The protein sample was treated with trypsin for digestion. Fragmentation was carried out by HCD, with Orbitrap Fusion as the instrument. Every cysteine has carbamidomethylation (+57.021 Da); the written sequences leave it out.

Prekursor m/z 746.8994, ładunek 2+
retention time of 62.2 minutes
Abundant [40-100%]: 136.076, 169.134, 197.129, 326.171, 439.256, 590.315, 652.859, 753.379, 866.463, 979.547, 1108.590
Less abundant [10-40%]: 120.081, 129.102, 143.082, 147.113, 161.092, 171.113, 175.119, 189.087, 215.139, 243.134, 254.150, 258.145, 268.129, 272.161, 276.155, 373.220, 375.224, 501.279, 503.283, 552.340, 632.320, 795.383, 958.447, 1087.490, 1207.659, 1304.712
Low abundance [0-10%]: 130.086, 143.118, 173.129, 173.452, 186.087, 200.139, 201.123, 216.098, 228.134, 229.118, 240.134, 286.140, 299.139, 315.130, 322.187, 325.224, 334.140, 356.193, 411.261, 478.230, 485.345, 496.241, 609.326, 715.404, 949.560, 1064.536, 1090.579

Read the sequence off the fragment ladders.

The precursor sits at m/z 746.8994 with charge 2+, so the neutral mass is 1491.784 Da.

y ions, from the C-terminus, starting at water plus a proton (19.018):
y1 147.113: +128.095 = K
y2 276.155: +129.042 = E
y3 375.224: +99.069 = V
y4 503.283: +128.059 = Q
y5 590.315: +87.032 = S
y6 753.379: +163.064 = Y
y7 866.463: +113.084 = L/I
y8 979.547: +113.084 = L/I
y9 1108.590: +129.043 = E
y10 1207.659: +99.069 = V
y11 1304.712: +97.053 = P
Delta mass, final y ion to intact peptide (MH+): 188.08 = a gap (could be G + M, or S + T, in either order)

Beginning at a proton (1.007), read the b ions from the N-terminus:
b2 189.087: +188.080 = a gap (could be G + M, or S + T, in either order)
b3 286.140: +97.053 = P

From these steps alone: [188.080]PVELLYSQVEK. L stands for leucine or isoleucine, which have the same mass.

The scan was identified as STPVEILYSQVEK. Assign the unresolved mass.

ST weighs 188.080, for the gap of 188.080.
Peptide mass: 1491.782 Da (calculated).

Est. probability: 99%
Peak assignments:
y1-H2O	129.102
y1-NH3	130.086
Y immonium	136.076
y1	147.113
a2	161.092
internal PV-CO	169.134
b2	189.087
internal PV	197.129
internal QV-CO	200.139
internal VE-CO	201.123
internal EI-CO	215.139
internal SQ	216.098
internal QV	228.134
internal VE	229.118
internal EI	243.134
a3	258.145
b3-H2O	268.129
y2	276.155
b3	286.140
internal PVE	326.171
y3	375.224
internal PVEI	439.256
internal YSQV	478.230
b5-H2O	496.241
y4	503.283
internal PVEIL	552.340
y5	590.315
b6-H2O	609.326
y11(2+)	652.859
internal PVEILY	715.404
y6	753.379
y7	866.463
y8	979.547
y9-H2O	1090.579
y9	1108.590
y10	1207.659
y11	1304.712